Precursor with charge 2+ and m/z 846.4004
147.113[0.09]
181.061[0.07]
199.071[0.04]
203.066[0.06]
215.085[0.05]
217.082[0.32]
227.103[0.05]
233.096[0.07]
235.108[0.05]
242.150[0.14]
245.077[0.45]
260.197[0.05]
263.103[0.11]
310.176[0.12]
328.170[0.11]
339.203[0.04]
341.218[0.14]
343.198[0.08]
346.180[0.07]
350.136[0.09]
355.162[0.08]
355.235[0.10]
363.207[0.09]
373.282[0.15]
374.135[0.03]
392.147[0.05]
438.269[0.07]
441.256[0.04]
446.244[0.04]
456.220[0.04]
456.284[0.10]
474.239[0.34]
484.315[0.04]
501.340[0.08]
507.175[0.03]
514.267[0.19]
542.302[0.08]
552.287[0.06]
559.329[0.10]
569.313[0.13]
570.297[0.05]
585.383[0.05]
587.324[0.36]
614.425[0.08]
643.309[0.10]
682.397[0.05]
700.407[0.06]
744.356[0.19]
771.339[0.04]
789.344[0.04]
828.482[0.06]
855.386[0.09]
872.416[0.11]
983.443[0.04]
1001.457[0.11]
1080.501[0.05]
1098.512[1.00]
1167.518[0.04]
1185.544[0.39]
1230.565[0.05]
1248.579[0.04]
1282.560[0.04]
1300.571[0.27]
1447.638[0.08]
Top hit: FSVQEQDWETTPPK
Reliability: high
Mods: none | Calculated mass: 1690.7839 Da | Mass error: +1.4 ppm | Intensity explained: 4% | Bond coverage: 4 of 13 | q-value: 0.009 | Precursor neutral mass: 1690.786 Da
Peaks accounted for: {"y1": 147.113, "y3": 341.218, "y10": 1230.565, "b2": 235.108}

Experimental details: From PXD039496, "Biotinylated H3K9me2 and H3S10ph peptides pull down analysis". Sample origin: Mus musculus. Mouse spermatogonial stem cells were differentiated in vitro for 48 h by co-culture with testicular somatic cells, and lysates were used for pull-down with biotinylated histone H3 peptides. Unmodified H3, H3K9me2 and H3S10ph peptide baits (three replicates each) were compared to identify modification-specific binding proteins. Enzyme used for proteolysis: trypsin. Instrument = Orbitrap Fusion Lumos. The peak lists were processed by MaxQuant, which moves fragments of known charge to their 1+ m/z.